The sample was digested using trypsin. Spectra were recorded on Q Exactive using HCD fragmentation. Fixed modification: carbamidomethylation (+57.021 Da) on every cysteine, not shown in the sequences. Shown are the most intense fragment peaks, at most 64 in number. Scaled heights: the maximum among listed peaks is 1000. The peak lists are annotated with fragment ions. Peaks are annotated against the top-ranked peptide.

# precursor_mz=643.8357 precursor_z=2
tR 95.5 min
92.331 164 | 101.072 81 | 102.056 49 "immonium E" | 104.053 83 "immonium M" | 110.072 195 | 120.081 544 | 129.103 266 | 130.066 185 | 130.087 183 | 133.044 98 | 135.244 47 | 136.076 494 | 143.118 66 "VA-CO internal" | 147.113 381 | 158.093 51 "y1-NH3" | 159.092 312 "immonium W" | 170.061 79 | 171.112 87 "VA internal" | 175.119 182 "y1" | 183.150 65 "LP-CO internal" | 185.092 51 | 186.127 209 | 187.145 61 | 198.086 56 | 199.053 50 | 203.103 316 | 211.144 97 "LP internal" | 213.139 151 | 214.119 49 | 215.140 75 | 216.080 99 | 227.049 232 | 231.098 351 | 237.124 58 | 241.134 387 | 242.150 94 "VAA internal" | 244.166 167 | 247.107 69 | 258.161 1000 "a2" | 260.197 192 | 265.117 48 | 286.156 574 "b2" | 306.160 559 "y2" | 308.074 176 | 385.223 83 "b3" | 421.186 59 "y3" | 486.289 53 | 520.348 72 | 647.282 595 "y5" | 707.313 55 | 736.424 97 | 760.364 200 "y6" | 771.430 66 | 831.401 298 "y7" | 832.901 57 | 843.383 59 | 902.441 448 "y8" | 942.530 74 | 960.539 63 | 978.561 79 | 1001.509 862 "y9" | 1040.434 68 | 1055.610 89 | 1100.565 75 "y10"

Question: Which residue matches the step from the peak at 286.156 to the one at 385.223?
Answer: With a residue mass of 99.068, valine (V) matches the gap of 99.067.

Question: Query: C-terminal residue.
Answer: That is arginine (R).

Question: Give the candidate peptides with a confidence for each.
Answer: WVVAALPEDMR
Probability correct: 99%
Not ruled out: -

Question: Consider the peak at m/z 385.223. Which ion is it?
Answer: At m/z 385.223: b3, corresponding to the first 3 residues (WVV), charge 1+.

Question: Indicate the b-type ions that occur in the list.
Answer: b2 and b3.

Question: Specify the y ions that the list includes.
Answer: y1, y2, y3, y5, y6, y7, y8, y9 and y10.